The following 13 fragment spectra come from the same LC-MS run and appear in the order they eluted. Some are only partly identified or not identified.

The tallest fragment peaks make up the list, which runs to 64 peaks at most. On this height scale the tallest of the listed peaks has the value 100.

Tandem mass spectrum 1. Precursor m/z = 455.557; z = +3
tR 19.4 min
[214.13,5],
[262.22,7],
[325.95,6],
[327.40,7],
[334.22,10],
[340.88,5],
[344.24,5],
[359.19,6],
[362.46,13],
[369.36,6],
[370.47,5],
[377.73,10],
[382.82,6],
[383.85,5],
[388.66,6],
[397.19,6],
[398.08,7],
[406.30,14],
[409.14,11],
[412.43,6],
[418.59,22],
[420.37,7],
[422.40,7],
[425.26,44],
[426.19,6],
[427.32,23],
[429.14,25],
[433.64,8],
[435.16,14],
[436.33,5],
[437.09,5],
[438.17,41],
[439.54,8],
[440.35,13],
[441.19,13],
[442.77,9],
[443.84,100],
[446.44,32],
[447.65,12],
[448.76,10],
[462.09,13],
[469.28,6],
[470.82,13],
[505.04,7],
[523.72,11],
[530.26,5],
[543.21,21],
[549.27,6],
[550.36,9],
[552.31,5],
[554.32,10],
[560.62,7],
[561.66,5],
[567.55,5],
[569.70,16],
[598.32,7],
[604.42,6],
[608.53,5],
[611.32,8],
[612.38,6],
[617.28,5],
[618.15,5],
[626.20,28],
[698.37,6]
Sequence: GRLQTE[Dehydrated]SGEYSR 0.40 or GRLQT[Dehydrated]ESGEYSR 0.40 or GRLQTES[Dehydrated]GEYSR 0.05
Peak labels, taking the likeliest candidate: 214.13 (b(2)), 262.22 (y(2)), 334.22 (b(6) 2+), 377.73 (b(7) 2+), 406.30 (b(8) 2+), 425.26 (y(3)), 426.19 (y(3) iso1), 427.32 (a(4)), 438.17 (b(4)-NH3), 470.82 (b(9) 2+), 554.32 (y(4)), 611.32 (y(5)), 698.37 (y(6))

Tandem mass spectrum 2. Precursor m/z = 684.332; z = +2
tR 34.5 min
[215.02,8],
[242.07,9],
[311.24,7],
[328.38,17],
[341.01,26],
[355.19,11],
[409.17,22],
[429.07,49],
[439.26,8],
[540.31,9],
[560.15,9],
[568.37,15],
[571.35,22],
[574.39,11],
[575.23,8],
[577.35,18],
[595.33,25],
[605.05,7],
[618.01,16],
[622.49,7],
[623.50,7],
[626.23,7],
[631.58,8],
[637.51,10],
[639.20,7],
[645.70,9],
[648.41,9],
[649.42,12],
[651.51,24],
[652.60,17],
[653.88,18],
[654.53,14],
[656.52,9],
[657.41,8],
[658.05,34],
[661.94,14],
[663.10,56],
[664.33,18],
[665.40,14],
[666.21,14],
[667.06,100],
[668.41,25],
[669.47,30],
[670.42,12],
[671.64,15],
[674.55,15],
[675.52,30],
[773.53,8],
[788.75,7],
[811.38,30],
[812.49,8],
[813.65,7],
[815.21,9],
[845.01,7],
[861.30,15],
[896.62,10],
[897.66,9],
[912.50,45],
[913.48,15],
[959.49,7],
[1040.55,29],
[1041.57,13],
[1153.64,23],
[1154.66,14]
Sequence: GR[Deamidated]LQTESGEFSR 0.90
Peak labels: 311.24 (b(3)-NH3), 328.38 (b(3)), 409.17 (y(3)), 439.26 (b(4)-NH3), 540.31 (b(5)-NH3), 577.35 (y(5)-H2O or y(10) 2+), 595.33 (y(5)), 668.41 (b(6)-H2O), 669.47 (b(6)-NH3), 670.42 (b(6)-NH3 iso1), 675.52 (prec-H2O 2+), 773.53 (b(7)), 811.38 (y(7)), 912.50 (y(8)), 913.48 (y(8) iso1), 959.49 (b(9)), 1040.55 (y(9)), 1041.57 (y(9) iso1), 1153.64 (y(10)), 1154.66 (y(10) iso1)

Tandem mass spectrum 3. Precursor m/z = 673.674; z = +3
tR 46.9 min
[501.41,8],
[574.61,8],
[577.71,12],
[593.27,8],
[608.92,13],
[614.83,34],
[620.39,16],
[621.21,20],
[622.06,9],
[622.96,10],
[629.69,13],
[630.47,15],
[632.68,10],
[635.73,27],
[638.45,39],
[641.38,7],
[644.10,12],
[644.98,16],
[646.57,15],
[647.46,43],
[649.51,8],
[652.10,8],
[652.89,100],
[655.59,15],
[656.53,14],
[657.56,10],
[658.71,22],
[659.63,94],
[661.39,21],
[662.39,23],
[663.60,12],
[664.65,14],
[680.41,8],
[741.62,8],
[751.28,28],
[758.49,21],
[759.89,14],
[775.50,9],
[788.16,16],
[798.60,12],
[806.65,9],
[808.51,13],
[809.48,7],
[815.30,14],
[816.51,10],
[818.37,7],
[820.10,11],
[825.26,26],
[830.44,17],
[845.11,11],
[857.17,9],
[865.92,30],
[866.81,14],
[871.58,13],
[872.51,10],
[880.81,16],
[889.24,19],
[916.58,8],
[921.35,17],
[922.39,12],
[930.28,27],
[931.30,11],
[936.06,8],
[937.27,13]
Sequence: [Carbamyl]-AQKDEEKM[Oxidation]EIQEIQLK 0.50 or AQKDEEK[Carbamyl]M[Oxidation]EIQEIQLK 0.20 or AQK[Carbamyl]DEEKM[Oxidation]EIQEIQLK 0.10
Peak labels, taking the likeliest candidate: 630.47 (y(5)), 638.45 (y(10) 2+), 758.49 (y(6)), 759.89 (b(12) 2+), 871.58 (y(7)), 889.24 (y(14) 2+), 937.27 (b(15) 2+)

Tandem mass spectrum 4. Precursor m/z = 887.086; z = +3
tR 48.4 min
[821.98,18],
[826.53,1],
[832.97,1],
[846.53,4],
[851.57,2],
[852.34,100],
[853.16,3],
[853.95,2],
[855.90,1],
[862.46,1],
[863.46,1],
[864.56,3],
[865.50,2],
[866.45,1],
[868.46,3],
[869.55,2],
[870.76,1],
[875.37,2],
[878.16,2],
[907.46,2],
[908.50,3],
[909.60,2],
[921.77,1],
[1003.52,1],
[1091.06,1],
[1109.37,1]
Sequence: not identified

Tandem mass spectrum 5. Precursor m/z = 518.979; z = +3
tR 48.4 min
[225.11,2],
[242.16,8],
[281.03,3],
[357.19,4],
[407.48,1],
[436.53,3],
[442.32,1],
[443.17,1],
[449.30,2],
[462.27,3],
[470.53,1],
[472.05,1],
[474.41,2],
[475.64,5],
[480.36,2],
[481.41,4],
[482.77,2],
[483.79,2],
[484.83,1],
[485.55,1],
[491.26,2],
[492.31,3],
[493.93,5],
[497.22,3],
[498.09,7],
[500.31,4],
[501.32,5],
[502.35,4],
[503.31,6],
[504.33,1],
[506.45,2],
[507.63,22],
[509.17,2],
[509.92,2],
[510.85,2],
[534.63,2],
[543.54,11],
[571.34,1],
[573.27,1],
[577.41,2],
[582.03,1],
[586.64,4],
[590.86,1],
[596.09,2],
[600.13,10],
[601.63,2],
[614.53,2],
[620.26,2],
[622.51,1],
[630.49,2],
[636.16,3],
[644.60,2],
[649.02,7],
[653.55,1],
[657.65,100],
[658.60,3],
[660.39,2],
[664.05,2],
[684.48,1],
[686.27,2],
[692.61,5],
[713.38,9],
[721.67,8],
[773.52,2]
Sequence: LQDLVDKLQAK[Carbamidomethyl]VK 0.40 or LQDLVDK[Carbamidomethyl]LQAKVK 0.25
Peak labels, taking the likeliest candidate: 225.11 (b(2)-NH3), 242.16 (b(2)), 357.19 (b(3)), 436.53 (y(7) 2+), 493.93 (y(8) 2+), 543.54 (y(9) 2+), 600.13 (y(10) 2+), 630.49 (y(5)), 657.65 (y(11) 2+), 713.38 (y(12)-NH3 2+), 721.67 (y(12) 2+)

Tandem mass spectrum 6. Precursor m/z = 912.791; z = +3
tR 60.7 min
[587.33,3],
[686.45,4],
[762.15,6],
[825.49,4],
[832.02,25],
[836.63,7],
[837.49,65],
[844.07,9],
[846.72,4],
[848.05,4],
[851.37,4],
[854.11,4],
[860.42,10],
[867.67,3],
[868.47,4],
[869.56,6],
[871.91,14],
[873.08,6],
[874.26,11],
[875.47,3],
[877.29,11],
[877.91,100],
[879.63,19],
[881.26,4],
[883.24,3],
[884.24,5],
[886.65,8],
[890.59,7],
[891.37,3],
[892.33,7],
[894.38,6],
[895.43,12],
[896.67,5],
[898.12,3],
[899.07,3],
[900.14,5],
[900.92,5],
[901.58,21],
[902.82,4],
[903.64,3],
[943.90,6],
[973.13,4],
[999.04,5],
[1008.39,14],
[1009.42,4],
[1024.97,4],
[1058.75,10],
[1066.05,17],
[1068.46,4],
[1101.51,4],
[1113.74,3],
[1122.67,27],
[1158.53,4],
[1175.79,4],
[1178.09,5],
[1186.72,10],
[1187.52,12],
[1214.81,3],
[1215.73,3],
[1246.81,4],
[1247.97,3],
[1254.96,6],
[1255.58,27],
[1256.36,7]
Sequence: VQHELDEAEERADIAESQVNK[Carbamidomethyl]LR 0.35
Peak labels: 587.33 (y(4)), 686.45 (y(5)), 837.49 (y(21) 3+), 851.37 (b(7)), 901.58 (y(7)), 1008.39 (y(17) 2+), 1101.51 (y(9)), 1186.72 (y(20) 2+), 1214.81 (y(10)), 1215.73 (y(10) iso1), 1255.58 (y(21) 2+)

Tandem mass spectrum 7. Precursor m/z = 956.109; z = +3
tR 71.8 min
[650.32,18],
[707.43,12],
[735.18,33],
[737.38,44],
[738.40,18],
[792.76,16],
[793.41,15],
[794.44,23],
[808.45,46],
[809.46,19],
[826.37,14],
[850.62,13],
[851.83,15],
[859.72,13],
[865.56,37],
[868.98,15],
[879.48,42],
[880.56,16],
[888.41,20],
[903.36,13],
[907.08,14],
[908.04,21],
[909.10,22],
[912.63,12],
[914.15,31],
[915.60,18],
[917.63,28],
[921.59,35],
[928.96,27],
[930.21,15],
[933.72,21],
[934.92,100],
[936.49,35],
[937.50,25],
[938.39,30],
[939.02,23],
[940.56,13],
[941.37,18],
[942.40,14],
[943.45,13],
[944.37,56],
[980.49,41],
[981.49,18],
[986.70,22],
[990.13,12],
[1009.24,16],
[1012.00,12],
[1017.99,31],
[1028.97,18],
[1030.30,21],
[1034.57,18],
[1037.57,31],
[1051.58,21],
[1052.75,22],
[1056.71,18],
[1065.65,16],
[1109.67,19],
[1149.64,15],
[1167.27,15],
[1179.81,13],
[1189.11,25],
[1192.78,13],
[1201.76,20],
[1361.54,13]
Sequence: no peptide assigned

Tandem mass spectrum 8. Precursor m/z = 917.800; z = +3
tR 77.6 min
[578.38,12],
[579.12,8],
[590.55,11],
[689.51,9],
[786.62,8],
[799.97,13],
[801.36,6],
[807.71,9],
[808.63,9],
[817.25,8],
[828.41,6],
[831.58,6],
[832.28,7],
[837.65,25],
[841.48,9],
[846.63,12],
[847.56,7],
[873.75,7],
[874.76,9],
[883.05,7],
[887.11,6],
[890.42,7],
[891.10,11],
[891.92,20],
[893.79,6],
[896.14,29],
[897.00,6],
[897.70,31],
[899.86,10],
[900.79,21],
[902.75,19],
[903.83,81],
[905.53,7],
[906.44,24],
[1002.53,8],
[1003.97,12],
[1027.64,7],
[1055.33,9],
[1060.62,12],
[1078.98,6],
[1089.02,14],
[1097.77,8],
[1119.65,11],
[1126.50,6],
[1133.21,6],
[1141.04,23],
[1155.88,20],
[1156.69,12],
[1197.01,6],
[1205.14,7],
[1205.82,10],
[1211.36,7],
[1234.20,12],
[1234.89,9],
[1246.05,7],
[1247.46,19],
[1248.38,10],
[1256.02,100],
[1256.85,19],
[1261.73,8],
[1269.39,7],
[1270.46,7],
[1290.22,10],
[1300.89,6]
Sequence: LQTESGEFSRQ[Deamidated]LDEKEALVSQLSR 0.20 or LQTESGEFSR[Deamidated]QLDEKEALVSQLSR 0.20
Peak labels, taking the likeliest candidate: 590.55 (y(5)), 689.51 (y(6) or b(12) 2+), 837.65 (y(22) 3+), 887.11 (y(15) 2+), 1002.53 (y(9)), 1003.97 (y(17) 2+), 1141.04 (y(20) 2+), 1205.14 (y(21) 2+), 1256.02 (y(22) 2+)

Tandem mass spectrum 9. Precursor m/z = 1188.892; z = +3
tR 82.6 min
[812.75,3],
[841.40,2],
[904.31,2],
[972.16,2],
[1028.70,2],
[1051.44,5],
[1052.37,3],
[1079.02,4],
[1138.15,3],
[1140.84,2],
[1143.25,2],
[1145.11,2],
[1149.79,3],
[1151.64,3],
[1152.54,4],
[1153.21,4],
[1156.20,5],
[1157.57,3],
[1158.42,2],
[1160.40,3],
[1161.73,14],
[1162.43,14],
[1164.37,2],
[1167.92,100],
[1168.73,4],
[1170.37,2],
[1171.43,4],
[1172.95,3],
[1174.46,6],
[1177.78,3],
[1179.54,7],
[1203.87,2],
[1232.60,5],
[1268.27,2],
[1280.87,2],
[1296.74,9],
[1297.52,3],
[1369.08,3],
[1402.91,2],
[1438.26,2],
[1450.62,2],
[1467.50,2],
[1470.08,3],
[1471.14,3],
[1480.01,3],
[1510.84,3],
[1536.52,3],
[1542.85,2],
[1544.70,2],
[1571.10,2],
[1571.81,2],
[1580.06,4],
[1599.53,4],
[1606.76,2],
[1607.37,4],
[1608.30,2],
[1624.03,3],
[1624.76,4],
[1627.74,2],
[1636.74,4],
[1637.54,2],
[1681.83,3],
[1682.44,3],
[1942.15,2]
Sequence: not identified

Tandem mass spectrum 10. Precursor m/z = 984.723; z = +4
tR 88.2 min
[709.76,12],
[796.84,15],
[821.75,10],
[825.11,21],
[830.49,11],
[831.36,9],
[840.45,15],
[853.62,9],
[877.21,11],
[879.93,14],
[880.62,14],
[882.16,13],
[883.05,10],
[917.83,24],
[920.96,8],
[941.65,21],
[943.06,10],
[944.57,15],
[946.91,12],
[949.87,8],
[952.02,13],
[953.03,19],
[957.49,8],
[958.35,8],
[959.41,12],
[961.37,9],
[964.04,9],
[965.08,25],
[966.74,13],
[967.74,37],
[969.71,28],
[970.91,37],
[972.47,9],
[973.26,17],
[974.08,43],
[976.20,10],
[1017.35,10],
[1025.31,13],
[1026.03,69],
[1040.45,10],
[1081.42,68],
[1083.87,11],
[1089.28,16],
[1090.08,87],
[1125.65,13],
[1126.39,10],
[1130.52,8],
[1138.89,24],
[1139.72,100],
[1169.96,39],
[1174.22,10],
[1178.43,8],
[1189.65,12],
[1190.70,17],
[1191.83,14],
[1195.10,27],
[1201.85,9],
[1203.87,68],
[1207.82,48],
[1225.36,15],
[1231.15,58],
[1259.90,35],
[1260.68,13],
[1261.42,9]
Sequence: M[Oxidation]VALMQEKNDLQLQVQSEADSLADAEERC[Carbamidomethyl]DQ[Deamidated]LIK 0.20 or MVALM[Oxidation]QEKN[Deamidated]DLQLQVQSEADSLADAEERC[Carbamidomethyl]DQLIK 0.10
Peak labels, taking the likeliest candidate: 1026.03 (y(18) 2+), 1090.08 (y(19) 2+), 1130.52 (y(20)-H2O 2+), 1139.72 (y(20) 2+), 1203.87 (y(21) 2+), 1259.90 (y(22) 2+)

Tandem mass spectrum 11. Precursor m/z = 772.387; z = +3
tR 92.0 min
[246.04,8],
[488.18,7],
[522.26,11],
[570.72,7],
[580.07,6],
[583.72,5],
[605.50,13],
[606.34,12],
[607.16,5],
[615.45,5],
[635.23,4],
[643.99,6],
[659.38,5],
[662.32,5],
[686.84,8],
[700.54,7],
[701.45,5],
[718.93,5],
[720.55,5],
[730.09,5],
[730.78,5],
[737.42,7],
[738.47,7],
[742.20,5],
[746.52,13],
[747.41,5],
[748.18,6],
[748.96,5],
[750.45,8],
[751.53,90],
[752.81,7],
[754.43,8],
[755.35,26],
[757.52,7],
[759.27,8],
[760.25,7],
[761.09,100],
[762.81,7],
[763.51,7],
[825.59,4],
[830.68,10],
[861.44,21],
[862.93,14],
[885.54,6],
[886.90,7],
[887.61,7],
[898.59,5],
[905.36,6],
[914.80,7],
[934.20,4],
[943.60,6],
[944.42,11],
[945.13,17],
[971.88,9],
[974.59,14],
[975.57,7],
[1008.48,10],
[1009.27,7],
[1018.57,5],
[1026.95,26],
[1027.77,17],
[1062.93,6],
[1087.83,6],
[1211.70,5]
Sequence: [Carbamidomethyl]-QNKDLMELQALIDSHFEAR 0.60 or QNK[Carbamidomethyl]DLMELQALIDSHFEAR 0.10
Peak labels, taking the likeliest candidate: 522.26 (y(4)), 643.99 (y(11) 2+), 659.38 (y(5)), 700.54 (y(12) 2+), 746.52 (y(6)), 747.41 (y(6) iso1), 830.68 (y(14) 2+), 861.44 (y(7)), 944.42 (y(16) 2+), 974.59 (y(8)), 975.57 (y(8) iso1), 1008.48 (y(17) 2+), 1026.95 (b(17)-H2O 2+ or b(17)-NH3 2+)

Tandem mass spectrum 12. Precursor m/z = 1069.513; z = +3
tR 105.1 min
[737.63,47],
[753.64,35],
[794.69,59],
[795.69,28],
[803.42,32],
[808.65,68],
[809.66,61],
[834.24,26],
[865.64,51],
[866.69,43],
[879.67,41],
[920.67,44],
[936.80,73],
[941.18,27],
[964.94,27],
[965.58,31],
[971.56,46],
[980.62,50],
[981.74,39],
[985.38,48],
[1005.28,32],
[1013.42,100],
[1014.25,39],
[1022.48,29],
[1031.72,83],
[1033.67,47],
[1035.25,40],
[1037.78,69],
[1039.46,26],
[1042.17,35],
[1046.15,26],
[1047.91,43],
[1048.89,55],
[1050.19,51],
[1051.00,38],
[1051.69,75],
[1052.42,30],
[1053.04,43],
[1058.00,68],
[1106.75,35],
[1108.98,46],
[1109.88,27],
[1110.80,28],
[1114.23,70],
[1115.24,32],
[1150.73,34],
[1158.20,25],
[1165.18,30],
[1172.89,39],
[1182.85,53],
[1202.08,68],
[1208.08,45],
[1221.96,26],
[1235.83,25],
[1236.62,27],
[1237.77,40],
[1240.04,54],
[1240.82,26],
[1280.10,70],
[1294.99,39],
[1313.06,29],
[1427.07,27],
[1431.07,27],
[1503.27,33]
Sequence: unknown

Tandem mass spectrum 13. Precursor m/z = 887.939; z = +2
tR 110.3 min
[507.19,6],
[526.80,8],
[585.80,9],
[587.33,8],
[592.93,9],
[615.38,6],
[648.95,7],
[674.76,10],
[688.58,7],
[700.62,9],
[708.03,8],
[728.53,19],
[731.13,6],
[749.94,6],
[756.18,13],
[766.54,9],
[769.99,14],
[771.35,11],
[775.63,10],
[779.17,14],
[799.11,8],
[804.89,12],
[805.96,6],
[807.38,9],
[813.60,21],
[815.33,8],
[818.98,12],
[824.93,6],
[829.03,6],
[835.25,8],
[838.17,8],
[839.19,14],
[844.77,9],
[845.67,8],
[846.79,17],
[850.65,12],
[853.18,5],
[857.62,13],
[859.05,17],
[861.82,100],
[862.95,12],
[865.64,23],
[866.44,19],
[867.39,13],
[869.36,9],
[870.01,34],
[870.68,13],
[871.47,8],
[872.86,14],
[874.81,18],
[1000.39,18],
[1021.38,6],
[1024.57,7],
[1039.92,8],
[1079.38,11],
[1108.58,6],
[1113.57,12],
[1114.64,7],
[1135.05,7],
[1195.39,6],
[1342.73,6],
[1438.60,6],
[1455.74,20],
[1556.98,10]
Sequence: [Carbamidomethyl]-AISEELDNALNDITSL 0.35
Peak labels: 587.33 (b(5)), 700.62 (b(6)), 775.63 (y(7)), 815.33 (b(7)), 1000.39 (b(9)), 1113.57 (b(10)), 1114.64 (b(10) iso1), 1342.73 (b(12)), 1438.60 (b(13)-NH3), 1455.74 (b(13))

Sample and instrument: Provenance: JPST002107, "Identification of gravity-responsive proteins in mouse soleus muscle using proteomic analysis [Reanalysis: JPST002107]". Organism of origin: Mus musculus. Soleus muscle proteins, apparently split into soluble and insoluble fractions, tryptic digestion, LC-MS/MS data-dependent acquisition on LTQ Orbitrap Elite; Mascot search against UniProt, 1% FDR; label-free quantification in Progenesis. Recorded for this sample: strain: C57BL/6J; material: soleus muscle; treatment: hindlimb unloading. Cleavage enzyme: trypsin. What were the spectra measured on? LTQ Orbitrap Elite. Low-resolution MS/MS; allow 0.5 m/z on fragment masses.